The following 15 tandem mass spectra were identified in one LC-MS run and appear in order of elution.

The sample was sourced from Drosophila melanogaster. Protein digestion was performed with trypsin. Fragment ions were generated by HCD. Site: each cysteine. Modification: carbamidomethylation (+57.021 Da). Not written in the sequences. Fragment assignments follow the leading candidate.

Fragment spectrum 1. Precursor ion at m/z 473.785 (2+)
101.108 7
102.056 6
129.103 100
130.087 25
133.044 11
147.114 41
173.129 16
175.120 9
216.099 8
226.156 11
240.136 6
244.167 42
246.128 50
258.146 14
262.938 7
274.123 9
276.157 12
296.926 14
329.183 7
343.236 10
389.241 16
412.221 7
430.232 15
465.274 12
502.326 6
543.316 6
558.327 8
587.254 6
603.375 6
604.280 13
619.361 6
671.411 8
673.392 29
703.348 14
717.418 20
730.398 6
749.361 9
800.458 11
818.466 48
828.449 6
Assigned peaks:
mz,ion
147.114,y1+
276.157,y2+
389.241,y3+
502.326,y4+
603.375,y5+
717.418,y6+
818.466,y7+
558.327,b5+
671.411,b6+
800.458,b7+
129.103,y1-H2O+
130.087,y1-NH3+
258.146,y2-H2O+
101.108,a1+
465.274,p-NH3++
329.183,internal NTI
430.232,internal TNTI
102.056,imm E
Sequence: KTNTILEK
Match probability: 0.99
Bonds covered: 7 of 7 | Protein's organism: Drosophila melanogaster

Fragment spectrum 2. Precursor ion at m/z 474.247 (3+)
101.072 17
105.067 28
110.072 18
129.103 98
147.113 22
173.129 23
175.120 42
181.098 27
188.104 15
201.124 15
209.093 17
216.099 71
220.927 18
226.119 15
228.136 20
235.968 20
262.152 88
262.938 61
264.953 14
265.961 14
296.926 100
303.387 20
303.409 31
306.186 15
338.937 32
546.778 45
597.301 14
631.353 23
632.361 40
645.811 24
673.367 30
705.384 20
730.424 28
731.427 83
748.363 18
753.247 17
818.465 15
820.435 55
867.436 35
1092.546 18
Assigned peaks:
mz,ion
175.120,y1+
867.436,y7+
1092.546,y9+
546.778,y9++
597.301,y10++
228.136,b2+
645.811,y11-NH3++
101.072,imm Q
Sequence: INTPQGDKQTYR
Match probability: 0.90
Bonds covered: 4 of 11 | Protein's organism: Drosophila melanogaster

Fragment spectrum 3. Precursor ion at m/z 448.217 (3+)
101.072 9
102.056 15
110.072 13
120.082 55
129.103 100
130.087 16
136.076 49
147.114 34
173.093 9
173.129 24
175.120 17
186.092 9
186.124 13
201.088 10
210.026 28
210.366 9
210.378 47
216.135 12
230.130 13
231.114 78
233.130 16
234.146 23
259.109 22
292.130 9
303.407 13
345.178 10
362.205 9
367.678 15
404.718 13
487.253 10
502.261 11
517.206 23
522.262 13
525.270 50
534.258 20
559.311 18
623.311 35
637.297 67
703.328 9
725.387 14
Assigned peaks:
mz,ion
147.114,y1+
522.262,y4+
623.311,y5+
404.718,y7++
534.258,y10++
129.103,y1-H2O+
130.087,y1-NH3+
559.311,y5-CH4SO+
502.261,y10-CH4SO++
259.109,b2-NH3+
517.206,b5-H2O+
101.072,a1+
292.130,internal FGS
345.178,internal KTD
120.082,imm F
Sequence: QFGSDGKTDM[Oxidation]LK
Match probability: 0.90
Bonds covered: 5 of 11 | Protein's organism: Drosophila melanogaster

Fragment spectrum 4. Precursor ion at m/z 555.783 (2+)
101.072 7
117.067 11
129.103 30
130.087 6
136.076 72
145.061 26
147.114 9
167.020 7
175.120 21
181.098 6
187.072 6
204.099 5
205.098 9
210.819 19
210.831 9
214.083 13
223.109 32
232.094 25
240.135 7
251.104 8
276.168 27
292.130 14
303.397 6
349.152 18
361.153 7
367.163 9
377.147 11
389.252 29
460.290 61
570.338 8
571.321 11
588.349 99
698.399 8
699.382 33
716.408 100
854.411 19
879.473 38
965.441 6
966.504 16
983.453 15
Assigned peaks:
mz,ion
175.120,y1+
276.168,y2+
389.252,y3+
460.290,y4+
588.349,y5+
716.408,y6+
879.473,y7+
966.504,y8+
145.061,b2+
232.094,b3+
570.338,y5-H2O+
571.321,y5-NH3+
698.399,y6-H2O+
699.382,y6-NH3+
214.083,b3-H2O+
377.147,b4-H2O+
117.067,a2+
204.099,a3+
223.109,internal SY-CO
251.104,internal SY
292.130,internal YQ
101.072,imm Q
136.076,imm Y
Sequence: SGSYQQALTR
Match probability: 0.99
Bonds covered: 8 of 9 | Protein's organism: Drosophila melanogaster

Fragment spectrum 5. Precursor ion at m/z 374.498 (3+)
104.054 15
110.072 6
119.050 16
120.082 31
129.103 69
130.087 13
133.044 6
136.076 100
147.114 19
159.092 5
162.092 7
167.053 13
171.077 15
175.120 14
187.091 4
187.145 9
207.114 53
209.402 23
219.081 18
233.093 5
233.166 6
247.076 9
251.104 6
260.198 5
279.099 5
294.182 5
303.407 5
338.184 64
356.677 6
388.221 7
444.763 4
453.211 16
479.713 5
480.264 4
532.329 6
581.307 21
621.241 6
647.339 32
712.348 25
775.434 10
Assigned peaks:
mz,ion
175.120,y1+
338.184,y2+
453.211,y3+
581.307,y4+
712.348,y5+
356.677,y5++
479.713,y7++
279.099,b2+
251.104,a2+
219.081,internal DM-CO
247.076,internal DM
104.054,imm M
136.076,imm Y
Sequence: YDMMKDYR
Match probability: 0.99
Bonds covered: 7 of 7 | Protein's organism: Drosophila melanogaster

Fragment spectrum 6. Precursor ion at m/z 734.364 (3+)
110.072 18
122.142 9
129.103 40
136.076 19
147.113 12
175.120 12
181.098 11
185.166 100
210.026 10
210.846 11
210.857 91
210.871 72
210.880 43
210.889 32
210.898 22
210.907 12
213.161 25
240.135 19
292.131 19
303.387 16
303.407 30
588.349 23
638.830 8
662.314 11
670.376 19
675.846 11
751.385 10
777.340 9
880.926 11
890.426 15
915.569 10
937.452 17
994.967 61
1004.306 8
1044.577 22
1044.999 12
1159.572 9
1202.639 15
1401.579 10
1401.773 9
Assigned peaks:
mz,ion
175.120,y1+
588.349,y5+
1159.572,y10+
751.385,y13++
937.452,y16++
994.967,y17++
213.161,b2+
185.166,a2+
Sequence: IVDNEEVSRPTEEDQVVSR
Match probability: 0.90
Bonds covered: 6 of 18 | Protein's organism: Drosophila melanogaster

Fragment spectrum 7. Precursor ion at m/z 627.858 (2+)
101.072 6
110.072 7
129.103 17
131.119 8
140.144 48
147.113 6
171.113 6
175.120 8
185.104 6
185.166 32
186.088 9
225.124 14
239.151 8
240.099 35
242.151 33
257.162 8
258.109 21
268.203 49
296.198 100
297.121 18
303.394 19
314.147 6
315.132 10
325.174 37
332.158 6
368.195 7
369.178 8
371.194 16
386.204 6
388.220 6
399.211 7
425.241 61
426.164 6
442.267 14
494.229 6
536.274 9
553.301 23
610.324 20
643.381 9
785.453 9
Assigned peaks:
mz,ion
147.113,y1+
643.381,y6+
785.453,y8+
171.113,b2+
242.151,b3+
371.194,b4+
129.103,y1-H2O+
101.072,imm Q
Sequence: VAAEVAAPLSQAK
Match probability: 0.90
Bonds covered: 6 of 12 | Protein's organism: Drosophila melanogaster

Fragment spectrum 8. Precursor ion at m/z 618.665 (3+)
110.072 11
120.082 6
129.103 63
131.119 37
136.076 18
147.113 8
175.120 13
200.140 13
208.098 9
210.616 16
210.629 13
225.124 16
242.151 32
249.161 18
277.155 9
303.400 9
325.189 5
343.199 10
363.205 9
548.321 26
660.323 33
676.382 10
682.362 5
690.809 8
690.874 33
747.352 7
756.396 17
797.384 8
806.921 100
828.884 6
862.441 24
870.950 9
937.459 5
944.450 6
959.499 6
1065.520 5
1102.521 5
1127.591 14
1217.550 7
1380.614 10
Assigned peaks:
mz,ion
175.120,y1+
548.321,y4+
676.382,y5+
862.441,y7+
959.499,y8+
1127.591,y10+
690.874,y12++
756.396,y13++
806.921,y14++
870.950,y15++
242.151,b2+
343.199,b3+
682.362,y12-NH3++
225.124,b2-NH3+
325.189,b3-H2O+
249.161,internal LY-CO
277.155,internal LY
136.076,imm Y
Sequence: LQTMPRPAPGEQPLYR
Match probability: 0.99
Bonds covered: 10 of 15 | Protein's organism: Drosophila melanogaster
Apparently also in the isolation window: AKYLYDSAFHPETGEK, 3+, precursor 619.30. Ions: y1+ 147.113, b2+ 200.140, b3+ 363.205, y6+ 660.323, y7+ 797.384, y8+ 944.450, y10+ 1102.521, y11+ 1217.550, y12+ 1380.614

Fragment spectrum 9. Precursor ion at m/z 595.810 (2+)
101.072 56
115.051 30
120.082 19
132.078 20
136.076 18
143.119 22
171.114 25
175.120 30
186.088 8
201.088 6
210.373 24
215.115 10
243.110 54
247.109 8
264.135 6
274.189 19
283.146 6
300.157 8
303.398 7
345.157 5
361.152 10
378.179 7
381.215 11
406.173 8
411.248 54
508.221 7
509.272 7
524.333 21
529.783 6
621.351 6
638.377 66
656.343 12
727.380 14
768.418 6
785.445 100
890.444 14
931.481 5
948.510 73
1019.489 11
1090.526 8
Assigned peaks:
mz,ion
175.120,y1+
274.189,y2+
411.248,y3+
524.333,y4+
638.377,y5+
785.445,y6+
948.510,y7+
115.051,b2+
243.110,b3+
406.173,b4+
621.351,y5-NH3+
768.418,y6-NH3+
931.481,y7-NH3+
215.115,a3+
378.179,a4+
186.088,internal GQ
101.072,imm Q
120.082,imm F
136.076,imm Y
Sequence: GGQYFNIHVR
Match probability: 0.99
Bonds covered: 8 of 9 | Protein's organism: Drosophila melanogaster

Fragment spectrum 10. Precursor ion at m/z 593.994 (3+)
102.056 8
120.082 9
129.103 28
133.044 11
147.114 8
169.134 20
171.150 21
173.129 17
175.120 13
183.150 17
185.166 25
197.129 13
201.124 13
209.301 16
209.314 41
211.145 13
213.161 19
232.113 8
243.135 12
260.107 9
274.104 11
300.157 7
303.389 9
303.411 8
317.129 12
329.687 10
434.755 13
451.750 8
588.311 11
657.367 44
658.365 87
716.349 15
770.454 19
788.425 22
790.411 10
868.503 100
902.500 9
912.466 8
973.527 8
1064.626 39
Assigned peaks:
mz,ion
175.120,y1+
658.365,y6+
329.687,y6++
868.503,y8+
434.755,y8++
1064.626,y10+
201.124,b2+
716.349,b7+
912.466,b9+
173.129,a2+
169.134,internal PV-CO
183.150,internal PL-CO
197.129,internal PV
211.145,internal PL
243.135,internal EL
274.104,internal SGE
300.157,internal GEL
102.056,imm E
Sequence: LSSGELEPVPLPNSGKR
Match probability: 0.90
Bonds covered: 5 of 16 | Protein's organism: Drosophila melanogaster

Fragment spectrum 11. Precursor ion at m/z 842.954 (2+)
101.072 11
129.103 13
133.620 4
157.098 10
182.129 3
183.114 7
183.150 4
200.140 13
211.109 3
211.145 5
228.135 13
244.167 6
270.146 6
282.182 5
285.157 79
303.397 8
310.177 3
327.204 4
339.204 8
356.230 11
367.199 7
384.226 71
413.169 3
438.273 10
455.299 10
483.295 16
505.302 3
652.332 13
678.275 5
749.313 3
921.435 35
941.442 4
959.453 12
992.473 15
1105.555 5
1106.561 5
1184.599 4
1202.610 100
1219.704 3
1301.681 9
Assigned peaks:
mz,ion
244.167,y2+
652.332,y6+
921.435,y9+
992.473,y10+
1105.555,y11+
1202.610,y12+
1301.681,y13+
157.098,b2+
285.157,b3+
384.226,b4+
483.295,b5+
1184.599,y12-H2O+
367.199,b4-NH3+
129.103,a2+
356.230,a4+
455.299,a5+
183.150,internal PI-CO
200.140,internal VQ-CO
211.145,internal PI
228.135,internal VQ
282.182,internal PIA
327.204,internal VQV
339.204,internal IAPG
101.072,imm Q
1106.561,y11+ 13C
Sequence: GVQVVPIAPGDGSTYPK
Match probability: 0.99
Bonds covered: 9 of 16 | Protein's organism: Drosophila melanogaster

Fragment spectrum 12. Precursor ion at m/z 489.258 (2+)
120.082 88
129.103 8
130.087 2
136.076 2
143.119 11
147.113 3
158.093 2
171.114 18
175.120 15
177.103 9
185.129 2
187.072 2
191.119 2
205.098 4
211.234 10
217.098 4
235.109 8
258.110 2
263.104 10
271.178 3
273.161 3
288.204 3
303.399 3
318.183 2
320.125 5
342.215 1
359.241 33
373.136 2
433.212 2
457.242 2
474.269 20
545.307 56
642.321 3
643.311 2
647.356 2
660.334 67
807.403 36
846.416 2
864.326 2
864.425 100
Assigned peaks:
mz,ion
175.120,y1+
288.204,y2+
359.241,y3+
474.269,y4+
545.307,y5+
660.334,y6+
807.403,y7+
864.425,y8+
171.114,b2+
318.183,b3+
433.212,b4+
158.093,y1-NH3+
271.178,y2-NH3+
342.215,y3-NH3+
457.242,y4-NH3+
642.321,y6-H2O+
643.311,y6-NH3+
846.416,y8-H2O+
143.119,a2+
177.103,internal GF-CO
185.129,internal AL
187.072,internal DA
205.098,internal GF
235.109,internal FD-CO
258.110,internal ADA
263.104,internal FD
320.125,internal GFD
373.136,internal DADA
120.082,imm F
Sequence: LGFDADALR
Match probability: 0.99
Bonds covered: 8 of 8 | Protein's organism: Drosophila melanogaster

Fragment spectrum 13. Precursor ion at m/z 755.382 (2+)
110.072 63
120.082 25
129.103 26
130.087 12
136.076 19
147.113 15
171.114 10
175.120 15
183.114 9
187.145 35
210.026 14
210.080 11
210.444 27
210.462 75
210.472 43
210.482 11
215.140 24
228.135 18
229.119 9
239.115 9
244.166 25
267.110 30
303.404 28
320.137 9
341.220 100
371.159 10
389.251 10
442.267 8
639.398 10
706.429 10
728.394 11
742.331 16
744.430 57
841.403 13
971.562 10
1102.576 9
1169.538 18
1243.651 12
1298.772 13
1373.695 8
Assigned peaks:
mz,ion
147.113,y1+
244.166,y2+
341.220,y3+
1243.651,y12+
267.110,b2+
742.331,b6+
841.403,b7+
1169.538,b11+
129.103,y1-H2O+
130.087,y1-NH3+
320.137,b3-H2O+
239.115,a2+
228.135,internal AVG
110.072,imm H
120.082,imm F
Sequence: HEAFWAVGGVDPPK
Match probability: 0.90
Bonds covered: 6 of 13 | Protein's organism: Drosophila melanogaster

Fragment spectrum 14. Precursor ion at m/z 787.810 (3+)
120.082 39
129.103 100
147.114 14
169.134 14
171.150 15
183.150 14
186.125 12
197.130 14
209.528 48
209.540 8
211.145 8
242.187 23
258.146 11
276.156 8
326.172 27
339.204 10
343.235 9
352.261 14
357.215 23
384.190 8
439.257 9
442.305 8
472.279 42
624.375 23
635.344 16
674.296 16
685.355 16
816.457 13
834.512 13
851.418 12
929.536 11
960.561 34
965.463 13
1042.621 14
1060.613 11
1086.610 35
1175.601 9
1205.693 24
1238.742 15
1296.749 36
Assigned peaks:
mz,ion
147.114,y1+
1086.610,y10+
1296.749,y12+
960.561,y18++
1060.613,y20++
242.187,b2+
343.235,b3+
442.305,b4+
129.103,y1-H2O+
326.172,internal PLD
439.257,internal PLDI
624.375,internal PLDIGK
Sequence: IKTVPLDIGKPIPESTLLEVAK
Match probability: 0.90
Bonds covered: 6 of 21

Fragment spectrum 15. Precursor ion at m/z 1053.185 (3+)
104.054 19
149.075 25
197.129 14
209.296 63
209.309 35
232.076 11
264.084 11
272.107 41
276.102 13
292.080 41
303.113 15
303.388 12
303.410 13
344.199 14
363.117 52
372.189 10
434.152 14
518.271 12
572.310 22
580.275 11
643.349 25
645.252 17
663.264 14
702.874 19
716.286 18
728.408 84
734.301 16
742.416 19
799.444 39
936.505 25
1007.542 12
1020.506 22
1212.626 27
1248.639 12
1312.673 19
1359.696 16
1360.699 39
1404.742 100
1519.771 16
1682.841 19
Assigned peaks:
mz,ion
518.271,y5+
728.408,y7+
799.444,y8+
936.505,y9+
1007.542,y10+
1404.742,y14+
702.874,y14++
1519.771,y15+
1682.841,y16+
1212.626,y23++
292.080,b2+
363.117,b3+
434.152,b4+
663.264,b7+
734.301,b8+
645.252,b7-H2O+
716.286,b8-H2O+
264.084,a2+
197.129,internal PV
232.076,internal CA
303.113,internal CAA
344.199,internal PVF
372.189,internal QTAA
572.310,internal PVFLD
643.349,internal PVFLDA
104.054,imm M
Sequence: MCAATGAAPVFLDAVYDPQTAAHAPIGGQTR
Match probability: 0.90
Bonds covered: 13 of 30